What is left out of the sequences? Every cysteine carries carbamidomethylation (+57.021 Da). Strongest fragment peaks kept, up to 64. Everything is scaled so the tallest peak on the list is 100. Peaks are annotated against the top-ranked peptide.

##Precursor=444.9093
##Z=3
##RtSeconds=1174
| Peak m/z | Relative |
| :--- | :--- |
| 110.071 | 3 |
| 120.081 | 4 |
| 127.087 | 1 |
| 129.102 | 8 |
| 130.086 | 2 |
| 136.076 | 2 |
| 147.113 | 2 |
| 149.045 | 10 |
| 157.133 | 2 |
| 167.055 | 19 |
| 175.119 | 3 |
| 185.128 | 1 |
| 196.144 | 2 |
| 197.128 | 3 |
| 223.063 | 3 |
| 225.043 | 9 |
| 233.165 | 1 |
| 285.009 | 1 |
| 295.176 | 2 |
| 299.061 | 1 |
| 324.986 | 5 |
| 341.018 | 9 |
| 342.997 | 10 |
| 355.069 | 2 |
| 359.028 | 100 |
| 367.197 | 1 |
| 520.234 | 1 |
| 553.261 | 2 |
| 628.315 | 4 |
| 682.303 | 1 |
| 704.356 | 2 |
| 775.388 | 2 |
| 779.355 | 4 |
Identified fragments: {"y1": 147.113, "y3": 367.197, "y5": 553.261, "y6": 682.303, "y7": 779.355, "y1-H2O": 129.102, "y1-NH3": 130.086, "b3-H2O": 295.176, "immonium Y": 136.076}
Candidates:
1. QLALKPEGEGYK [0.90]
Calculated monoisotopic mass: 1331.7085 Da | Precursor mass error: -1.8 ppm | Explained intensity: 11% | Backbone bonds with an ion: 5 of 11 | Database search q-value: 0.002 | Species: Scylla paramamosain | Neutral mass: 1331.706 Da | Peptide ends: one end was not made by the enzyme | Order not fixed by the main ion series: Q1-K5, G8-E9, G10-Y11

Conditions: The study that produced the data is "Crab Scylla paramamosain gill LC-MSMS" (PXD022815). The biological material was derived from Scylla paramamosain. Protein cleavage by trypsin. Run on Orbitrap Fusion Lumos, fragmented with HCD.